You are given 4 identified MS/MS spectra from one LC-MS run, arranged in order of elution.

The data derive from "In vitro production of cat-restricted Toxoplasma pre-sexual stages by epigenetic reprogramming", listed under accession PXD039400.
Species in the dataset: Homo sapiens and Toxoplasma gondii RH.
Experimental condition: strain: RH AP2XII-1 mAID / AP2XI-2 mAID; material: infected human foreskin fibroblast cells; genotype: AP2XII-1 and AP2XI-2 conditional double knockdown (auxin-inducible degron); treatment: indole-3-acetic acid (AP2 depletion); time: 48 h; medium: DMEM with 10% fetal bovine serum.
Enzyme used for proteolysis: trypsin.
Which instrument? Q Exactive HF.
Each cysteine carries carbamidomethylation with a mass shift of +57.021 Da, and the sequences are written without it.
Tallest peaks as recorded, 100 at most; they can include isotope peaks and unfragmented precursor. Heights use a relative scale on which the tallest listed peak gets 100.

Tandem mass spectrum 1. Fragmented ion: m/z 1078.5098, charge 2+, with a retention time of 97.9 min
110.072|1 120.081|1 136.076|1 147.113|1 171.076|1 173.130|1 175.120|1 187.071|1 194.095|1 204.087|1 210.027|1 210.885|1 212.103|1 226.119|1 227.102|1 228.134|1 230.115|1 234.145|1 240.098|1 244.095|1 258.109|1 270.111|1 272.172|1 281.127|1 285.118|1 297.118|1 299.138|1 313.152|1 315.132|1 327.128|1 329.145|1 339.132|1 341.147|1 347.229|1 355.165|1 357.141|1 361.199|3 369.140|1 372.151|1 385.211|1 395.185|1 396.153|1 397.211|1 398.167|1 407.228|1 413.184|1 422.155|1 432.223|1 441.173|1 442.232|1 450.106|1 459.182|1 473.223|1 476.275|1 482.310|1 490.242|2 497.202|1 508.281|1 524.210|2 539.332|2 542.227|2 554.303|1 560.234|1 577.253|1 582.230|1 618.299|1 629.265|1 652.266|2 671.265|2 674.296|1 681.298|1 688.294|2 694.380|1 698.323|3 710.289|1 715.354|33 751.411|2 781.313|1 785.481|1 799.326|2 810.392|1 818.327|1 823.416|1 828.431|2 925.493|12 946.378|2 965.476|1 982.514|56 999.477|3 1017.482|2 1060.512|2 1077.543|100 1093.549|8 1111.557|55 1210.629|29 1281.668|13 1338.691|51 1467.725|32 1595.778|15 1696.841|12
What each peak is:
mz,ion
175.120,y1
361.199,y2
490.242,y3
618.299,y4
715.354,y5
828.431,y6
925.493,y7
982.514,y8
1111.557,y9
1210.629,y10
1281.668,y11
1338.691,y12
1467.725,y13
1595.778,y14
1696.841,y15
258.109,b3
315.132,b4
372.151,b5
459.182,b6
560.234,b7
688.294,b8
473.223,y3-17
698.323,y5-17
965.476,y8-17
1093.549,y9-18
240.098,b3-18
297.118,b4-18
441.173,b6-18
542.227,b7-18
671.265,b8-17
799.326,b9-18
230.115,a3
187.071,internal EG
226.119,internal PQ
228.134,internal GAV
244.095,internal EGG
355.165,internal PQE
397.211,internal EGPL
Proposed peptides:
  GAEGGSTQEGAVEGPLPQEWR selected as M+1, 99%
PTMs: none; Theoretical neutral mass: 2153.9978 Da; Share of listed intensity explained: 71%; Cleavages seen: 18 of 20

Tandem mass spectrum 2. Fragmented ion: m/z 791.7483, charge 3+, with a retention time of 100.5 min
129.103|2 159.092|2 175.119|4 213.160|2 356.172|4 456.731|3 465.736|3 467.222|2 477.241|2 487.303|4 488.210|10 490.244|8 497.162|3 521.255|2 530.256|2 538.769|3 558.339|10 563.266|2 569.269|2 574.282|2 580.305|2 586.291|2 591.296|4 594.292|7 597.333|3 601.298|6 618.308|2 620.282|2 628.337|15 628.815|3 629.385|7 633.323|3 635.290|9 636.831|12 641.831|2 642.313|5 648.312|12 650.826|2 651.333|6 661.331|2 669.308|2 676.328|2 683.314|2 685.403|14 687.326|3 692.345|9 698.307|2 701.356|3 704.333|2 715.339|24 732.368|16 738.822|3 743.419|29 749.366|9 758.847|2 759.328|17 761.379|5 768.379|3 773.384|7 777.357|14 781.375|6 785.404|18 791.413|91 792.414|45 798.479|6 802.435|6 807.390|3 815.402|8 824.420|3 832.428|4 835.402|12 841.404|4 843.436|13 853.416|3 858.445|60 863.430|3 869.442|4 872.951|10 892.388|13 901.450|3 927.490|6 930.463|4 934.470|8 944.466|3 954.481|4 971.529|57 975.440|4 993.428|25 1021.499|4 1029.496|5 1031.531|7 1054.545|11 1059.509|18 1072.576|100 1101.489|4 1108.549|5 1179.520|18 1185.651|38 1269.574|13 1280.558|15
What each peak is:
mz,ion
175.119,y1
487.303,y5
558.339,y6
629.385,y7
743.419,y8
858.445,y9
971.529,y10
1072.576,y11
1185.651,y12
488.210,b4
601.298,b5
715.339,b6
843.436,b7
930.463,b8
465.736,b8(2+)
1059.509,b9
530.256,b9(2+)
594.292,b10(2+)
650.826,b11(2+)
701.356,b12(2+)
815.402,b14(2+)
841.404,y9-17
698.307,b6-17
456.731,b8-18(2+)
521.255,b9-18(2+)
641.831,b11-18(2+)
642.313,b11-17(2+)
692.345,b12-18(2+)
863.430,b15-18(2+)
934.470,b17-18(2+)
785.404,precursor-18(3+)
791.413,precursor(3+)
651.333,b11(2+) iso1
Proposed peptides:
  SREDLNKSEQLTLDNAAAAVAR selected as M+1, 99%
PTMs: none; Theoretical neutral mass: 2371.2092 Da; Share of listed intensity explained: 56%; Cleavages seen: 15 of 21

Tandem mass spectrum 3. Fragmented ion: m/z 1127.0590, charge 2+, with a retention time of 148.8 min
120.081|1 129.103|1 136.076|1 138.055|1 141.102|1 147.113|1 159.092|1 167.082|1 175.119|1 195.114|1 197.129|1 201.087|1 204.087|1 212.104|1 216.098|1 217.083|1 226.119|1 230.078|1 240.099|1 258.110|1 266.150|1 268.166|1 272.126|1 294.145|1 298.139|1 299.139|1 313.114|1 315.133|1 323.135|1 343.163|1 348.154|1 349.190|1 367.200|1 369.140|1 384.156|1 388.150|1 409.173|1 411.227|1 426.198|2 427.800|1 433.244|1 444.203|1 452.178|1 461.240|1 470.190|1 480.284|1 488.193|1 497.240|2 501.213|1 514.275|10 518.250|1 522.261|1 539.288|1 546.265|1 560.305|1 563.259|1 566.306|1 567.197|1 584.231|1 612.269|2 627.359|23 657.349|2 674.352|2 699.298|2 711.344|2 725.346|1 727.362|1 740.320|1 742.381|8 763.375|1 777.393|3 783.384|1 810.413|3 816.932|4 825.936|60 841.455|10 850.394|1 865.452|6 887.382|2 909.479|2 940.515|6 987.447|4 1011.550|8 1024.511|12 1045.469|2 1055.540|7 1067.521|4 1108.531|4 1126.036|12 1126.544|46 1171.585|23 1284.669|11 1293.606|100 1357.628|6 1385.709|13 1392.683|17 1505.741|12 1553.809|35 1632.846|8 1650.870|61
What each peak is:
mz,ion
175.119,y1
514.275,y4
627.359,y5
742.381,y6
841.455,y7
940.515,y8
1011.550,y9
1171.585,y10
1284.669,y11
1385.709,y12
1553.809,y14
777.393,y14(2+)
1650.870,y15
825.936,y15(2+)
201.087,b2
272.126,b3
488.193,b5
699.298,b7
497.240,y4-17
725.346,y6-17
1632.846,y15-18
816.932,y15-18(2+)
369.140,b4-18
470.190,b5-18
584.231,b6-18
1126.544,precursor(2+)
195.114,internal PP
212.104,internal NP
216.098,internal TN
217.083,internal DT
226.119,internal PQ
258.110,internal AAD
266.150,internal PPA
367.200,internal PPAT
480.284,internal PPATL
Proposed peptides:
  EAADTNPPATLCAVVDLPQNR selected as M+1, 99%
PTMs: only the fixed ones; Theoretical neutral mass: 2251.0903 Da; Share of listed intensity explained: 60%; Cleavages seen: 15 of 20

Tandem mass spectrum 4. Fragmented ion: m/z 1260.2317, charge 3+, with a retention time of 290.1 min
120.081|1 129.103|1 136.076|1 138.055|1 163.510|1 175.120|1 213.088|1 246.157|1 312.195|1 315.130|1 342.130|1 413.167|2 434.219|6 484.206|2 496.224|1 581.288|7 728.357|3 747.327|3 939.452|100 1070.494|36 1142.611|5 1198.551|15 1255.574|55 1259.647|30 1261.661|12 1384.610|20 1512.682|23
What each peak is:
mz,ion
175.120,y1
246.157,y2
434.219,y4
581.288,y5
728.357,y6
939.452,y8
1070.494,y9
1198.551,y10
1255.574,y11
1384.610,y12
1512.682,y13
213.088,internal PD
312.195,internal PTL
315.130,internal QEG
342.130,internal EPD
413.167,internal PDEA
484.206,internal PDEAA
120.081,imm(F)
136.076,imm(Y)
Proposed peptides:
  EGGCSYSFGPTLVIGEPDEAAQQEGQMPNFFGMAR selected as M+1, 90%
PTMs: only the fixed ones; Theoretical neutral mass: 3776.6545 Da; Share of listed intensity explained: 84%; Cleavages seen: 11 of 34